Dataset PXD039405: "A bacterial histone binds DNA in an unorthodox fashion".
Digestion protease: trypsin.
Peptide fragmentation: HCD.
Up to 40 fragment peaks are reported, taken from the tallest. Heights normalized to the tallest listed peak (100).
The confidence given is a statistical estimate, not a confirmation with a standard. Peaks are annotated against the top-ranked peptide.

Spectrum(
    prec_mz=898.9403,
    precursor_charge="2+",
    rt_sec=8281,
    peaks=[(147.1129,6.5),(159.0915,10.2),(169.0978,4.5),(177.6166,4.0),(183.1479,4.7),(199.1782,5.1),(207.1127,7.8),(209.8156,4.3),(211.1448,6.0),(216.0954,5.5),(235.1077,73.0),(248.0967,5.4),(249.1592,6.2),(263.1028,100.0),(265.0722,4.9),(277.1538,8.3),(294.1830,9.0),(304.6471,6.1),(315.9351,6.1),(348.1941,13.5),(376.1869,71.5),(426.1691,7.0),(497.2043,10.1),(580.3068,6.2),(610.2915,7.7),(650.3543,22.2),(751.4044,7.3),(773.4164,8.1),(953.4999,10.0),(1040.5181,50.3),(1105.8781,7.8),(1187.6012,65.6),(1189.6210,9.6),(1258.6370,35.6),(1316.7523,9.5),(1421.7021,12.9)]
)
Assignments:
147.1129  y(1)
235.1077  a(2)
263.1028  b(2)
277.1538  y(2)-NH3
294.1830  y(2)
348.1941  a(3)
376.1869  b(3)
610.2915  b(5)
650.3543  y(5)
751.4044  y(6)
953.4999  y(8)
1187.6012  y(10)
1258.6370  y(11)
1421.7021  y(12)
Leading candidate: DFIYAFSTTTNELFK
Estimated confidence: firm, 99%
Chemical formula: C85H121N17O26
Theoretical neutral mass: 1795.8669 Da
Mass error: -0.5 ppm
Cleavages seen: 9 of 14
Taxon: Bdellovibrio bacteriovorus
Order taken from the database: D1-F2, F6-S7, N11-L13